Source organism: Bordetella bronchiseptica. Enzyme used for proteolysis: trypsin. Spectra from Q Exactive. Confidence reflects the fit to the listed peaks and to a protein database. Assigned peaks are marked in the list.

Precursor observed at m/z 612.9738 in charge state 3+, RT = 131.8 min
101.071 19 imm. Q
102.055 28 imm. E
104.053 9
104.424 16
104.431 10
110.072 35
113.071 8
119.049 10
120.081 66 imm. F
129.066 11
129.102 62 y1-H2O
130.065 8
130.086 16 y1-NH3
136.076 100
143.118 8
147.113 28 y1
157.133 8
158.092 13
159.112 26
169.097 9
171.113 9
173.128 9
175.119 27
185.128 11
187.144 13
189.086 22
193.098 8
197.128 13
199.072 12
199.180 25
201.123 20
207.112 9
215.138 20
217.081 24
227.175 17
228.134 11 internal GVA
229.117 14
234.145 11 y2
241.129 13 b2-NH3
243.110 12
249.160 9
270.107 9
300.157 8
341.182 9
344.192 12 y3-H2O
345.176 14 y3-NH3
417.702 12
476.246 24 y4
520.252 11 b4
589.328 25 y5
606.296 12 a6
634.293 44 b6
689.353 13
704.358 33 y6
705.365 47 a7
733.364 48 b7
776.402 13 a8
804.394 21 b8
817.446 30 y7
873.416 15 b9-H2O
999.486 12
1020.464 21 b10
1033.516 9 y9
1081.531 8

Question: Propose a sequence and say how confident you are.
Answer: TRFDGGVASELDLNQSK
Probability correct: 99%